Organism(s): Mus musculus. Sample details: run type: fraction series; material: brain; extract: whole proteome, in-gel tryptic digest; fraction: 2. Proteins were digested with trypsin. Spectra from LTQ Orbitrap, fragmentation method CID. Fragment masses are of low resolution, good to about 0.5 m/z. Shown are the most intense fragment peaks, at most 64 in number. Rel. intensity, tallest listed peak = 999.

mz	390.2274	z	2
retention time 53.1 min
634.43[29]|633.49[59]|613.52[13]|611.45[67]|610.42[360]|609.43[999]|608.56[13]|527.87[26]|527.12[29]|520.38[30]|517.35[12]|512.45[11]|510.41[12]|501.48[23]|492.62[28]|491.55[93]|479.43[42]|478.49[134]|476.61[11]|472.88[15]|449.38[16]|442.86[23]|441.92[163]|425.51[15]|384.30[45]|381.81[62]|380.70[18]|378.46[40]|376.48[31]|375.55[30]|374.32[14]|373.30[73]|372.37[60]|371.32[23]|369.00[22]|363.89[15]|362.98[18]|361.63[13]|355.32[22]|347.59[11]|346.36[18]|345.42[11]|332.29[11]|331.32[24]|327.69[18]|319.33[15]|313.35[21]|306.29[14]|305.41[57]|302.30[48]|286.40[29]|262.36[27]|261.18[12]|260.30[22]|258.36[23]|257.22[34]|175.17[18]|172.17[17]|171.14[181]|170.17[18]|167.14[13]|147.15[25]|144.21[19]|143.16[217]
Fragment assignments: y1 at 147.15 | y2 at 260.30 | y3 at 331.32 | y4 at 478.49 | y5 at 609.43 | b2 at 171.14 | b3 at 302.30 | b5 at 520.38 | b6 at 633.49 | y3-H2O at 313.35 | a2 at 143.16 | y4+i at 479.43 | y5+i at 610.42 | b6+i at 634.43
Proposed peptide: GIMFAIK - confident
Precursor mass error: -1.1 ppm; Cleavages seen: 5 of 6; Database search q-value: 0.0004; Protein: Teneurin-2 (Tenm2, Q9WTS5); Residues: 2561-2567